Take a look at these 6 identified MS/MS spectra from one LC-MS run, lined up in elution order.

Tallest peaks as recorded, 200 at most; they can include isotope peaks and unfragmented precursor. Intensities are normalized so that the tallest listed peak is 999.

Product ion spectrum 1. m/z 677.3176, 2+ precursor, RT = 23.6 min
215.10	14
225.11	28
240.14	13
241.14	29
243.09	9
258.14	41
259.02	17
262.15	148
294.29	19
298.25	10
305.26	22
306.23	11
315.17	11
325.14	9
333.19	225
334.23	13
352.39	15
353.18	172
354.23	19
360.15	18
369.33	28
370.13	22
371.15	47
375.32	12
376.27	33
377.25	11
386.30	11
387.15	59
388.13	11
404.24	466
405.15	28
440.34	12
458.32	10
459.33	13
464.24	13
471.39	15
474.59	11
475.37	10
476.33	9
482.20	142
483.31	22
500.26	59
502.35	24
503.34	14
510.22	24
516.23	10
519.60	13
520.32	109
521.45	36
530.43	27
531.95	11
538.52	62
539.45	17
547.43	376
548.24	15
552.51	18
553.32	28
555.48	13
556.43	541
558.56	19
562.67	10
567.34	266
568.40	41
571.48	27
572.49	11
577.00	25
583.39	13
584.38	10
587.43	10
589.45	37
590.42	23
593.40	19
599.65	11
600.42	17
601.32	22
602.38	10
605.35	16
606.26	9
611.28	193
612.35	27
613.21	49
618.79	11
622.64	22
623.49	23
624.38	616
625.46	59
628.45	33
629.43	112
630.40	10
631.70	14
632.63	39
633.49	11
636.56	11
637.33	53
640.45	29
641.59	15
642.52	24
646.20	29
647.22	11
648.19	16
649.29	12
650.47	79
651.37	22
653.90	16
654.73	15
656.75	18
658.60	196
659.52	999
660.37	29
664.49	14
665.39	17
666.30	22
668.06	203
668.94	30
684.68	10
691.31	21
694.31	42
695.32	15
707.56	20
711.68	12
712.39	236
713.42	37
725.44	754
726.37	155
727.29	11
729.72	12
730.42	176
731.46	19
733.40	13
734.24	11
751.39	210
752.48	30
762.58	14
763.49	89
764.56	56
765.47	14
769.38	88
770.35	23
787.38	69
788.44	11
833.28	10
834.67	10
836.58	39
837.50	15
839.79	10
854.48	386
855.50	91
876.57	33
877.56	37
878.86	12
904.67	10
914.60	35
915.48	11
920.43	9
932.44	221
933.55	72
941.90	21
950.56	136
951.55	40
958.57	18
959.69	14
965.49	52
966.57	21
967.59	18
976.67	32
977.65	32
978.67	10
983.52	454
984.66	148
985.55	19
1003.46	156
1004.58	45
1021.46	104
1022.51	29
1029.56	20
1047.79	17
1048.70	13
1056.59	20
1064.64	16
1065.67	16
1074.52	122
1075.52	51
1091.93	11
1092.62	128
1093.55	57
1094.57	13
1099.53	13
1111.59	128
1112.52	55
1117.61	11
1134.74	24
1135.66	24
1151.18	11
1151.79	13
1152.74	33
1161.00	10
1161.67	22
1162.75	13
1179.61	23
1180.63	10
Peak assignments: 262.15 is y2 +SR, 333.19 is y3 +A, 404.24 is y4 +A, 567.34 is y5 +Y, 624.38 is y6 +G, 725.44 is y7 +T, 854.48 is y8 +E, 983.52 is y9 +E, 1111.59 is y10 +Q, 556.43 is y10++, 500.26 is b4, 629.43 is b5 +E, 730.42 is b6 +T, 787.38 is b7 +G, 950.56 is b8 +Y, 1021.46 is b9 +A, 1092.62 is b10 +A, 1179.61 is b11 +S, 965.49 is y9-H2O, 547.43 is y10-H2O++, 225.11 is b2-H2O, 353.18 is b3-H2O, 482.20 is b4-H2O, 611.28 is b5-H2O, 712.39 is b6-H2O, 769.38 is b7-H2O, 932.44 is b8-H2O, 1003.46 is b9-H2O, 1074.52 is b10-H2O, 1161.67 is b11-H2O, 601.32 is a5, 405.15 is y4 isotope, 568.40 is y5 isotope, 625.46 is y6 isotope, 630.40 is b5 isotope, 726.37 is y7 isotope, 731.46 is b6 isotope, 788.44 is b7 isotope, 855.50 is y8 isotope, 951.55 is b8 isotope, 984.66 is y9 isotope, 1022.51 is b9 isotope, 1112.52 is y10 isotope, 1162.75 is b11-H2O isotope, 1180.63 is b11 isotope
Best hit: EIQEETGYAASR (near certain, 99%)

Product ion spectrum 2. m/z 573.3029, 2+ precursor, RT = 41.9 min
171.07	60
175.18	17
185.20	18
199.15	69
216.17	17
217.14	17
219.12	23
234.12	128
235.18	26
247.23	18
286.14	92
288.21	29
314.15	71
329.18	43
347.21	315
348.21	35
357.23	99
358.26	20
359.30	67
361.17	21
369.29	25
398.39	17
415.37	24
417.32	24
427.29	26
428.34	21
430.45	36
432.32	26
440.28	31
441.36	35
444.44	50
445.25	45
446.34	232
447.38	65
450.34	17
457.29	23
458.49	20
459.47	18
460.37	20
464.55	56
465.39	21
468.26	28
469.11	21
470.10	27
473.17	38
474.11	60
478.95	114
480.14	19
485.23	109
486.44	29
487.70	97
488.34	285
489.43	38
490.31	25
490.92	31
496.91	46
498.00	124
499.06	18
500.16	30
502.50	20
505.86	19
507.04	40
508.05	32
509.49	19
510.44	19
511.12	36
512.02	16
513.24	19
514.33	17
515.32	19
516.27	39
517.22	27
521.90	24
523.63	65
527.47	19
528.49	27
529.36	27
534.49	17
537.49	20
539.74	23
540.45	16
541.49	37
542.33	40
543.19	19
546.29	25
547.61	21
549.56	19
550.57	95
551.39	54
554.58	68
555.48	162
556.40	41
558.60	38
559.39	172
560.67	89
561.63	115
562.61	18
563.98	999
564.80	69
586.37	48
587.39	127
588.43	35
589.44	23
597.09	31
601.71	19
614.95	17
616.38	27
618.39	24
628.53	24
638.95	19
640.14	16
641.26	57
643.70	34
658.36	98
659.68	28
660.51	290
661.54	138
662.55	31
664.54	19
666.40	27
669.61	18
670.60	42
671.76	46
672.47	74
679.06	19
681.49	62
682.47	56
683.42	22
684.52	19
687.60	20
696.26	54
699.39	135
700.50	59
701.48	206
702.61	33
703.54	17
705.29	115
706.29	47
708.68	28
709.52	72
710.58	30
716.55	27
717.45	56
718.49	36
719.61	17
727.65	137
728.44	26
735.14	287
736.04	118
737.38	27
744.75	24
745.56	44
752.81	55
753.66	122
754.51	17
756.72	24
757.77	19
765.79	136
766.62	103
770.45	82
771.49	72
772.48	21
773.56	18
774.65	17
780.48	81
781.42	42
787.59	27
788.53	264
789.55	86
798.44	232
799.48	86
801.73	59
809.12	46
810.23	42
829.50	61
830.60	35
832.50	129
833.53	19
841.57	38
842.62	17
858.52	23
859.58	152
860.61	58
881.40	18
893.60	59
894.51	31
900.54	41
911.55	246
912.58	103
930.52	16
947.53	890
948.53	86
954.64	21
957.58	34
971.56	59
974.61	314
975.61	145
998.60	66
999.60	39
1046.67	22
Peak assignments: 288.21 is y2 +LR, 359.30 is y3 +A, 488.34 is y4 +E, 587.39 is y5 +V, 701.48 is y6 +N, 832.50 is y7 +M, 947.53 is y8 +D, 1046.67 is y9 +V, 199.15 is b2 +VV, 314.15 is b3 +D, 559.39 is b5 +MN, 658.36 is b6 +V, 858.52 is b8 +EA, 971.56 is b9 +L, 427.29 is b4-H2O, 770.45 is b7-NH3, 286.14 is a3, 563.98 is precursor-H2O++, 489.43 is y4 isotope, 588.43 is y5 isotope, 702.61 is y6 isotope, 833.53 is y7 isotope, 948.53 is y8 isotope
Best hit: VVDMNVEALR (near certain, 99%)

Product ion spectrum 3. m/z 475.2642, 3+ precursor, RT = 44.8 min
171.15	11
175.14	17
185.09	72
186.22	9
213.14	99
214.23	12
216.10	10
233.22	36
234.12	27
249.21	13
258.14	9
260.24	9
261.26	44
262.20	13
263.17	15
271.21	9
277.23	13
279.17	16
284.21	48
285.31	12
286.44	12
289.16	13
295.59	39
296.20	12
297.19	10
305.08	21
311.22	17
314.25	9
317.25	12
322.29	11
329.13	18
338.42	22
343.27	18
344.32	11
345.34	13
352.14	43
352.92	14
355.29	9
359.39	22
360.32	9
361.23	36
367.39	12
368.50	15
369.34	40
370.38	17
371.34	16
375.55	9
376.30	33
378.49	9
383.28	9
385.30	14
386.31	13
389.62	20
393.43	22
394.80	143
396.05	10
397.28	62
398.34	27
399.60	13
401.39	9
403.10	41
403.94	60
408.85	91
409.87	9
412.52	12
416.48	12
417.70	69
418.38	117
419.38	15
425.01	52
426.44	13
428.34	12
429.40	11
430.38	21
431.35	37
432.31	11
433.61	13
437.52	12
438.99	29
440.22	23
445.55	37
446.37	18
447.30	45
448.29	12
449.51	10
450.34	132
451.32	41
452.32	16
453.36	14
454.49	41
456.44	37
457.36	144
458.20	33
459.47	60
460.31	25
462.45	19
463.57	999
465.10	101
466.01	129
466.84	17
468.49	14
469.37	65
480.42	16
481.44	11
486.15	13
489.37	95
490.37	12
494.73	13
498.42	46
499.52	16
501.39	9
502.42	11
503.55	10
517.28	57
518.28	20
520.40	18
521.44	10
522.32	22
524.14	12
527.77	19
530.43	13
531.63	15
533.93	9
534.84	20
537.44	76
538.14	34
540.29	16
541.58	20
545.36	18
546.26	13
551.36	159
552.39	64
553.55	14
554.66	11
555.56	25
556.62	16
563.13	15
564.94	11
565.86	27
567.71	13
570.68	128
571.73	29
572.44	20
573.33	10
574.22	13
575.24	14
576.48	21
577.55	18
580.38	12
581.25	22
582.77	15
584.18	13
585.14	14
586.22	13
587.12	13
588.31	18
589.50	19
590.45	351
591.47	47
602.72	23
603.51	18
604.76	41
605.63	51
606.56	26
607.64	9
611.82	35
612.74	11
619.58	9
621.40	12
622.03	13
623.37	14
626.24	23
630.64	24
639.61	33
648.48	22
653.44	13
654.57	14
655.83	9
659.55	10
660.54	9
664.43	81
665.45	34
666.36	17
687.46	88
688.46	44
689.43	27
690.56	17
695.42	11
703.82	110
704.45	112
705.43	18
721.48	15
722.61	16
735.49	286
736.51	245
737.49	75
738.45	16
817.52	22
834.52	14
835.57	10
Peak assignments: 418.38 is y4, 489.37 is y5 +A, 590.45 is y6 +T, 704.45 is b6-NH3, 408.85 is b7-H2O++, 419.38 is y4 isotope, 490.37 is y5 isotope, 591.47 is y6 isotope, 705.43 is b6-NH3 isotope
Best hit: QSVKDYLTATVAK (near certain, 98%)

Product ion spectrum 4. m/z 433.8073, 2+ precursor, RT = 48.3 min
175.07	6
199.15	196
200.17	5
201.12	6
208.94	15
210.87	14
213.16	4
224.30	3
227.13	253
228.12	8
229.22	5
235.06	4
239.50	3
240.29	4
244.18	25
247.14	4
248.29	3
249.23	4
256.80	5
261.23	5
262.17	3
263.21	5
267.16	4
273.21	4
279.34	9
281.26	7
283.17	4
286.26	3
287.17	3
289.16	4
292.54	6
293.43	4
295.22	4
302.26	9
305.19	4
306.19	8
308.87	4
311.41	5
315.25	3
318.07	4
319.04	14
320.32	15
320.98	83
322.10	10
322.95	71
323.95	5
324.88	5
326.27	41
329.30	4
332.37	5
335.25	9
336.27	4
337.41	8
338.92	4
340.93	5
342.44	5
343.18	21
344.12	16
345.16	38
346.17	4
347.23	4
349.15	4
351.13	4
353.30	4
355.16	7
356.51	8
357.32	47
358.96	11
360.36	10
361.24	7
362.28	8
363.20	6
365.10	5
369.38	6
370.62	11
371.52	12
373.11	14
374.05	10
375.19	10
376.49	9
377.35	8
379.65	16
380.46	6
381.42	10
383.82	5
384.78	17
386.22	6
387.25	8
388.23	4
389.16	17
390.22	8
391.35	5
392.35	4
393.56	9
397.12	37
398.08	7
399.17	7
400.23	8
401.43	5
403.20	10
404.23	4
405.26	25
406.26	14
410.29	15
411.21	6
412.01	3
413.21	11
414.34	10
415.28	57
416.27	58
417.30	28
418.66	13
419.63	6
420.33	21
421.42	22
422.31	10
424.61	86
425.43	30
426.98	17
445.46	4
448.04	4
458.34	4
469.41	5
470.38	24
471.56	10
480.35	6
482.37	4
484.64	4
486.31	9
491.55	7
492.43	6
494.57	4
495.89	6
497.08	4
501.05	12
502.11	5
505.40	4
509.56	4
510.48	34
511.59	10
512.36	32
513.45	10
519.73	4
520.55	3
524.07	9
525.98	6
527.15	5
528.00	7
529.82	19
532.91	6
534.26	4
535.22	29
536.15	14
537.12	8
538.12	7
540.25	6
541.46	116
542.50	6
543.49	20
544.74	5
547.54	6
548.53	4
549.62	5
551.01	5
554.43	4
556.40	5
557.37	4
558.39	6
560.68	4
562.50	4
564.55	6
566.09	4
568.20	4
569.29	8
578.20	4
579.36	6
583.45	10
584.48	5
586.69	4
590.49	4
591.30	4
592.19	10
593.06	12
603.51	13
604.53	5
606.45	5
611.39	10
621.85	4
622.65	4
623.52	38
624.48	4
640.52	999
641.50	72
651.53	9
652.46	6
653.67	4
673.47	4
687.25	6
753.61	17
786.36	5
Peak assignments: 244.18 is y2 +PK, 357.32 is y3 +L, 470.38 is y4 +I, 541.46 is y5 +A, 640.52 is y6 +V, 320.98 is y6++, 227.13 is b2 +LI, 326.27 is b3 +V, 510.48 is b5 +AI, 623.52 is b6 +L, 199.15 is a2, 424.61 is precursor-H2O++, 471.56 is y4 isotope, 511.59 is b5 isotope, 542.50 is y5 isotope, 624.48 is b6 isotope, 641.50 is y6 isotope
Best hit: LIVAILPK (near certain, 99%)

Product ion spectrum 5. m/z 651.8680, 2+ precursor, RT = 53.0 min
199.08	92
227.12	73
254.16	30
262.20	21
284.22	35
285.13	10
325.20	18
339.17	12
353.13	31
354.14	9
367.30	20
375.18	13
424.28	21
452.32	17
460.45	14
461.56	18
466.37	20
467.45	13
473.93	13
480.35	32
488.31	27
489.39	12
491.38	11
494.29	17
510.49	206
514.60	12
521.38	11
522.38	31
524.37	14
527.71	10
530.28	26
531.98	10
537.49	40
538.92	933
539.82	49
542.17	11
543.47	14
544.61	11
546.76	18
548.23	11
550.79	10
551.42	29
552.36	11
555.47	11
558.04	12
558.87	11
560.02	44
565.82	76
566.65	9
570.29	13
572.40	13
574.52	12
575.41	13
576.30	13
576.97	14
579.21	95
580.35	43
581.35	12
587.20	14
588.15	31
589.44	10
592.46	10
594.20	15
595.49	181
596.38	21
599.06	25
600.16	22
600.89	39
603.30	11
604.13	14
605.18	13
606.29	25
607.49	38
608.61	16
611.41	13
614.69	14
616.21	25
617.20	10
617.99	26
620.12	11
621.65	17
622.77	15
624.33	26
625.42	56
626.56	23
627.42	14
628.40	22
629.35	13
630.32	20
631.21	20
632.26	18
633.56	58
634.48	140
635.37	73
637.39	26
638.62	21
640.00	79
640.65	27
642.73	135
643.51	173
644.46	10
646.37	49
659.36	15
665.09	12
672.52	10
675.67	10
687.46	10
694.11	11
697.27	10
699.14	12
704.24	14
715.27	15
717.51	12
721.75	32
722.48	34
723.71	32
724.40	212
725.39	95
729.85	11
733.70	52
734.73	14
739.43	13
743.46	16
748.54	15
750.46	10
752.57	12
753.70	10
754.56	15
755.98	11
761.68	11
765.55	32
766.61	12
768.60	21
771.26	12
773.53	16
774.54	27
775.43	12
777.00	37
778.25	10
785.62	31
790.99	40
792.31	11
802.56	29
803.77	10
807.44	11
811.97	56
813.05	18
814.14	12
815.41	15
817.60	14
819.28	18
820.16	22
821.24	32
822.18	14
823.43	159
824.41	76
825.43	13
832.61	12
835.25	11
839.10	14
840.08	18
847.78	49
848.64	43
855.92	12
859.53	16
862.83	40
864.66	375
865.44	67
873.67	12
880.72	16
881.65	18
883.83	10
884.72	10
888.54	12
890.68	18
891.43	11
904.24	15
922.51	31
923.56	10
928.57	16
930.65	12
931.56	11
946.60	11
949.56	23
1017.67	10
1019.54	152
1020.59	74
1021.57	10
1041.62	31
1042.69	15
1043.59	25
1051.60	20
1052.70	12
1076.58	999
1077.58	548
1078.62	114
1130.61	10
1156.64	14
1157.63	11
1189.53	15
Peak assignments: 262.20 is y2 +DK, 724.40 is y6, 823.43 is y7 +V, 922.51 is y8 +V, 1019.54 is y9 +P, 510.49 is y9++, 1076.58 is y10 +G, 538.92 is y10++, 595.49 is y11++ +I, 227.12 is b2 +II, 284.22 is b3 +G, 480.35 is b5 +PV, 765.55 is b8 +VAD, 1041.62 is b10 +YI, 199.08 is a2, 551.42 is a6, 642.73 is precursor-H2O++, 725.39 is y6 isotope, 766.61 is b8 isotope, 824.41 is y7 isotope, 923.56 is y8 isotope, 1020.59 is y9 isotope, 1042.69 is b10 isotope, 1077.58 is y10 isotope
Best hit: IIGPVVADYIDK (near certain, 99%)

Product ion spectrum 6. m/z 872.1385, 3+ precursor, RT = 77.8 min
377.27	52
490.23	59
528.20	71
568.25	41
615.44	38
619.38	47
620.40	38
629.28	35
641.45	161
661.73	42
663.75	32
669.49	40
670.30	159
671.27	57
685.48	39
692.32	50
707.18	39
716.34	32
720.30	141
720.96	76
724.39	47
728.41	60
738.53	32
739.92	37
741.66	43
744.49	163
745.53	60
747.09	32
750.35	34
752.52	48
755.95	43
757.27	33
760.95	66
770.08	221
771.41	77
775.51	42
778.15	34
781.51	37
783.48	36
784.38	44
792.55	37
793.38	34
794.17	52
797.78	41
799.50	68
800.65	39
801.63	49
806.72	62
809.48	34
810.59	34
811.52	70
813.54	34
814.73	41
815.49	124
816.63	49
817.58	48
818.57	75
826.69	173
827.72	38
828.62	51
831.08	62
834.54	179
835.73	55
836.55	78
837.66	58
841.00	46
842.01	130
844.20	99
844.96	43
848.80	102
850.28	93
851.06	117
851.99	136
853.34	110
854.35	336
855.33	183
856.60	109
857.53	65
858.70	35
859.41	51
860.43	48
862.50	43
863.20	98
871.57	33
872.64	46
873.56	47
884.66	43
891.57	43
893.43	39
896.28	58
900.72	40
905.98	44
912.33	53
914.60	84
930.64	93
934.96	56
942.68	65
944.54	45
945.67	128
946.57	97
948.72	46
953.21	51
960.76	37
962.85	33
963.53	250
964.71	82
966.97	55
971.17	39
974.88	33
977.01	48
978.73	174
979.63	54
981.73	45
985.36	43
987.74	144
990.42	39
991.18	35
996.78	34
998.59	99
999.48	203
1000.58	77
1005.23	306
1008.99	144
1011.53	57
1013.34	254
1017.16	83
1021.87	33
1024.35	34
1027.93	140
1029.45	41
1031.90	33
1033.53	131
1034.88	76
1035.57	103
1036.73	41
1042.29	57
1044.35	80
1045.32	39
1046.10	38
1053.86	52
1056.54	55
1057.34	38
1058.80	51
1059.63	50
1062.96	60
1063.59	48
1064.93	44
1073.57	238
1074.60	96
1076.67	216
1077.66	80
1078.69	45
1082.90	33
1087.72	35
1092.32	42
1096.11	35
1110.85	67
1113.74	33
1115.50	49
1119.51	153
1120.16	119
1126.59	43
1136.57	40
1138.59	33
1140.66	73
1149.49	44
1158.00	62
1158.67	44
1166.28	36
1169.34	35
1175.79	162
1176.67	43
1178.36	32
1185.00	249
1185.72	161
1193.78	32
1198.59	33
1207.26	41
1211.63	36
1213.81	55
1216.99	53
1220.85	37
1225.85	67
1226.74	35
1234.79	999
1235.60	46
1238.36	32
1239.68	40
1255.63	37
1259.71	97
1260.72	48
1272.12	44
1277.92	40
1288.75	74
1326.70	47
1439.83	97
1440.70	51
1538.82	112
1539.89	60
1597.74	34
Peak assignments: 377.27 is y3 +MVK, 834.54 is y7, 963.53 is y8 +E, 1076.67 is y9 +I, 1175.79 is y10 +V, 1288.75 is y11 +L, 851.06 is y16++, 987.74 is y19++ +SSV, 641.45 is b6, 728.41 is b7 +S, 815.49 is b8 +S, 914.60 is b9 +V, 1326.70 is b14, 1439.83 is b15 +L, 1538.82 is b16 +V, 770.08 is b16++, 826.69 is b17++ +I, 998.59 is b20++ +ENT, 1234.79 is b24++, 842.01 is y16-H2O++, 978.73 is y19-H2O++, 816.63 is b8 isotope, 835.73 is y7 isotope, 964.71 is y8 isotope, 1077.66 is y9 isotope, 1176.67 is y10 isotope, 1440.70 is b15 isotope, 1539.89 is b16 isotope
Best hit: GEIDLLSSVAAQAALVIENTELMVK (near certain, 99%)

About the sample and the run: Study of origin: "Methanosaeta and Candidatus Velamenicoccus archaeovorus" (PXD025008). Sample conditions: run type: fraction series; organism: Methanosaeta and Candidatus Velamenicoccus archaeovorus (enrichment culture); material: cells; medium: methanogenic medium with limonene as carbon source; extract: 10 000 S pellet (10kS cells); fraction: gel slice 10. The peptides result from digestion with trypsin. Peptides were fragmented with CID and the spectra were recorded on LTQ Orbitrap Velos. Fragment masses are of low resolution, good to about 0.5 m/z.